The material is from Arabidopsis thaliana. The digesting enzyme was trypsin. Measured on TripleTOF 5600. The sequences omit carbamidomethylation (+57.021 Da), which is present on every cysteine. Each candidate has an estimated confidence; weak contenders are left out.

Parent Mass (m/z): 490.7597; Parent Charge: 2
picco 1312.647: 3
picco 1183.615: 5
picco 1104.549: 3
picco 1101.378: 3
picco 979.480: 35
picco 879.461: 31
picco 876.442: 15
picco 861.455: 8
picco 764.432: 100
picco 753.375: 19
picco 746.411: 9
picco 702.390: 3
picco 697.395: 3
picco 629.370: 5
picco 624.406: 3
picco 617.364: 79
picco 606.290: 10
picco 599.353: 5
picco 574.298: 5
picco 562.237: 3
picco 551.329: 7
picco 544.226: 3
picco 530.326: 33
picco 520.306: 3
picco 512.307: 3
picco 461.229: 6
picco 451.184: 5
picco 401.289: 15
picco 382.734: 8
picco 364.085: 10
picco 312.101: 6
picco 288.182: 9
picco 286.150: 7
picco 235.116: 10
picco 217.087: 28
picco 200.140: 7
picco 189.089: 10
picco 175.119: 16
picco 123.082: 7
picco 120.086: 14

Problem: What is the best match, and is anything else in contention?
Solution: {"TDFSELLR": "99%"}

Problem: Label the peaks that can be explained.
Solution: 175.119 is y1 | 401.289 is y3 | 530.326 is y4 | 617.364 is y5 | 764.432 is y6 | 879.461 is y7 | 451.184 is b4 | 599.353 is y5-18 | 861.455 is y7-18 | 189.089 is a2

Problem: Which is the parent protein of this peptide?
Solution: Transducin family protein / WD-40 repeat family protein (AN1_LOCUS14585, A0A654FC60), residues 218 to 225 (shared; other genes: 2).

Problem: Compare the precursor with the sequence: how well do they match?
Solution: Theoretical m/z 490.7560; mass error +7.5 ppm.